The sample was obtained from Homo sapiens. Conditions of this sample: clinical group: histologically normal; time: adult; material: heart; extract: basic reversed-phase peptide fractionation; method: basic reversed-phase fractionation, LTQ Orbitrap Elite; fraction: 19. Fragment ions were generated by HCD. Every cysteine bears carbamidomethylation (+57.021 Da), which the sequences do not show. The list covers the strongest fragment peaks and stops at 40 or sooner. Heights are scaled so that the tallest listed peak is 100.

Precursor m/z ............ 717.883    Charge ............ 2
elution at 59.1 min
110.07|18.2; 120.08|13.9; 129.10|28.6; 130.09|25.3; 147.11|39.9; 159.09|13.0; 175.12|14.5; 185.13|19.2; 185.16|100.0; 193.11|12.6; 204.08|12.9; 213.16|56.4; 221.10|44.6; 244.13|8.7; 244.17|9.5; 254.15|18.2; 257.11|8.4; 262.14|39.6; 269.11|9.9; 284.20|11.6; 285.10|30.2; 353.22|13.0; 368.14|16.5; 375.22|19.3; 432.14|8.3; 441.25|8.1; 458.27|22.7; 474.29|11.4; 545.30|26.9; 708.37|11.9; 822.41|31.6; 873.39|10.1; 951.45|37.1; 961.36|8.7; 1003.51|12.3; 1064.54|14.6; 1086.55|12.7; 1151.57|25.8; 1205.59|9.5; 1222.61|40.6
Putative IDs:
  VIASLENYSPVSR (firm)
PTMs: none
Theoretical neutral mass: 1433.7514 Da
Taxon: Homo sapiens
Observed mass: 1433.751 Da
Order not fixed by the main ion series: V1-I2, P10-S12
Marked peaks:
* 185.16 = a2
* 213.16 = b2
* 1222.61 = y11
* 951.45 = y8
* 822.41 = y7
* 545.30 = y5
* 1151.57 = y10
* 458.27 = y4
* 185.13 = internal IA
* 1064.54 = y9
* 175.12 = y1
* 353.22 = b4-H2O
* 708.37 = y6
* 284.20 = b3
* 441.25 = y4-NH3